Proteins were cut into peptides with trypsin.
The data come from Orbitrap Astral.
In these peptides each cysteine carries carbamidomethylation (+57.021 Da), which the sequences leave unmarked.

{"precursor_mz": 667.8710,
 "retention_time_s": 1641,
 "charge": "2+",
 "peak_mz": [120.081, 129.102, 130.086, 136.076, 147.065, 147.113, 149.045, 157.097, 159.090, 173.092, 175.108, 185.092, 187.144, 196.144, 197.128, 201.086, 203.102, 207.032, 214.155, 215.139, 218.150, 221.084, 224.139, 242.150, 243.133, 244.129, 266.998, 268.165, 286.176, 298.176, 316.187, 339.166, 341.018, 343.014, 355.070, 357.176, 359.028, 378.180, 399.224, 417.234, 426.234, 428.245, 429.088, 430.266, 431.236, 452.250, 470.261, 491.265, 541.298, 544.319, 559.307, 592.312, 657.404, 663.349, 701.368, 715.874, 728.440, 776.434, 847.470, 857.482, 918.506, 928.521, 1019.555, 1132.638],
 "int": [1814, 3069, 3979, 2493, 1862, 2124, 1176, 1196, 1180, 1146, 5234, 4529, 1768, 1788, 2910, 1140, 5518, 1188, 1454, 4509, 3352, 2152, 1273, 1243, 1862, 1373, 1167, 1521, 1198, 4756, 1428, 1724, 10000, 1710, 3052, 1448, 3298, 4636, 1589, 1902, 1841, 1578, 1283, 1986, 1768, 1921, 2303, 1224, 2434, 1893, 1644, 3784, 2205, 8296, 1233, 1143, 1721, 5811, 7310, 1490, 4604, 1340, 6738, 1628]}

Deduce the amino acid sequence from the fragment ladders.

The precursor ion (m/z 667.8710, charge 2+) has a neutral mass of 1333.727 Da.

y fragments, read from the C-terminus, starting with one water and one proton (19.018):
y1 147.113: +128.095 = K
y2 218.150: +71.037 = A
y3 378.180: +160.030 = C(+57.02)
y4 491.265: +113.085 = L/I
y5 592.312: +101.047 = T
y6 663.349: +71.037 = A
y7 776.434: +113.085 = L/I
y8 847.470: +71.036 = A
y9 918.506: +71.036 = A
y10 1019.555: +101.049 = T
y11 1132.638: +113.083 = L/I
MH+ minus the last y ion: 202.10 = tentatively A + M, or T + T, order unknown

With a proton (1.007) as the starting point, the b ladder from the N-terminus reads:
b2 203.102: +202.095 = tentatively A + M, or T + T, order unknown
b3 316.187: +113.085 = L/I
b4 417.234: +101.047 = T
b6 559.307: +142.073 = perhaps A + A

Putting the steps together: [202.095 Da]LTAALATLCAK. This is not a full sequence. Any L could be I.

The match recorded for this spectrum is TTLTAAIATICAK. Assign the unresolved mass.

202.095 Da is TT, whose residues add up to 202.095.
Calculated mass 1333.728 Da; observed 1333.727 Da.

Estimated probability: 0.99
Fragment ions: y_1 (147.113); y_2 (218.150); y_3 (378.180); y_4 (491.265); y_5 (592.312); y_6 (663.349); y_7 (776.434); y_8 (847.470); y_9 (918.506); y_10 (1019.555); y_11 (1132.638); b_2 (203.102); b_3 (316.187); b_4 (417.234); b_6 (559.307); y_1-H2O (129.102); y_1-NH3 (130.086); b_2-H2O (185.092); b_3-H2O (298.176); b_4-H2O (399.224); b_5-H2O (470.261); b_6-H2O (541.298); a_2 (175.108); internal TA (173.092); internal TL-CO (187.144); internal TL-H2O (197.128); internal TL (215.139); internal TAA (244.129); internal LTA-H2O (268.165); internal LTA (286.176)
Another precursor seems to contribute: ELYAEALIQAGR [z=2] - b_2 (243.133); y_4 (431.236); y_5 (544.319); y_6 (657.404); y_7 (728.440); y_8 (857.482); y_9 (928.521)